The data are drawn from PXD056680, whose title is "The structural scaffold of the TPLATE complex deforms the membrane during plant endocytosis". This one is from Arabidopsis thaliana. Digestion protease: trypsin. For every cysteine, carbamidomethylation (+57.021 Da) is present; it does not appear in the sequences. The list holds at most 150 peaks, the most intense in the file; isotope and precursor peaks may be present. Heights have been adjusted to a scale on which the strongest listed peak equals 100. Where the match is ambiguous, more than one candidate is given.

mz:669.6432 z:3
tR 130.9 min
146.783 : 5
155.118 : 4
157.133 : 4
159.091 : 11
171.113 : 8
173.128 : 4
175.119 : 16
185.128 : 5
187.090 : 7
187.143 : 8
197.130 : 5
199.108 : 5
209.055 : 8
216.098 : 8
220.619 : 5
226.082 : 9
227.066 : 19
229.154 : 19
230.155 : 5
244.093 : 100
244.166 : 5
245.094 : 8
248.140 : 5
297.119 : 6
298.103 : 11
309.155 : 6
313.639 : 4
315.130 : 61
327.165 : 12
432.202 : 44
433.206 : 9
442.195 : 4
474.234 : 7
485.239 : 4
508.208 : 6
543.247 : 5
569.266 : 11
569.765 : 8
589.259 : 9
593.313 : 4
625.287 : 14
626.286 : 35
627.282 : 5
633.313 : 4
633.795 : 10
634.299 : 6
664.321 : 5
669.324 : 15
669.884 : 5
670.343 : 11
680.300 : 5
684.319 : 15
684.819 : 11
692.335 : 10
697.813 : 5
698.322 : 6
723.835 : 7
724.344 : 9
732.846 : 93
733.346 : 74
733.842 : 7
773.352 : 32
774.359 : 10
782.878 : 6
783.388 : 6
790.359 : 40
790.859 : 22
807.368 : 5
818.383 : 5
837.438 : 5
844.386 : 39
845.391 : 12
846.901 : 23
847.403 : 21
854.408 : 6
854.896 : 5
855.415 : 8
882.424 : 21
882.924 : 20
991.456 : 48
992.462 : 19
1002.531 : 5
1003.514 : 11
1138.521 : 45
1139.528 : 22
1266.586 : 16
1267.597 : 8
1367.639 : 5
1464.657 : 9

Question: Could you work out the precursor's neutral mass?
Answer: The value is 2005.908 Da, the product of (m/z − 1.00728) and 3.

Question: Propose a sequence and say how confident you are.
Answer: DQALDPTQFFAFGHPCR - 0.99

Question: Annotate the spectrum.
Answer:
- internal-AL-CO, 157.133
- internal-PT-CO, 171.113
- y1, 175.119
- internal-AL, 185.128
- internal-PT, 199.108
- a2, 216.098
- b2-H2O, 226.082
- b2-NH3, 227.066
- b2, 244.093
- b2 M+1, 245.094
- b3-H2O, 297.119
- b3-NH3, 298.103
- internal-PTQ-H2O, 309.155
- b3, 315.130
- internal-PTQ, 327.165
- y3, 432.202
- y3 M+1, 433.206
- internal-DPTQ, 442.195
- internal-PTQF, 474.234
- b5, 543.247
- y4, 569.266
- y10-NH3++, 625.287
- y5, 626.286
- y10++, 633.795
- y10++ M+1, 634.299
- y11++, 684.319
- y11++ M+1, 684.819
- y12-H2O++, 723.835
- y12++, 732.846
- y12++ M+1, 733.346
- y12++ M+2, 733.842
- y6, 773.352
- y6 M+1, 774.359
- y13++, 790.359
- y13++ M+1, 790.859
- y7, 844.386
- y7 M+1, 845.391
- y14++, 846.901
- y14++ M+1, 847.403
- y15++, 882.424
- y15++ M+1, 882.924
- y8, 991.456
- y8 M+1, 992.462
- y9, 1138.521
- y9 M+1, 1139.528
- y10, 1266.586
- y10 M+1, 1267.597
- y11, 1367.639

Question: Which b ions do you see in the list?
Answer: b2, b3 and b5.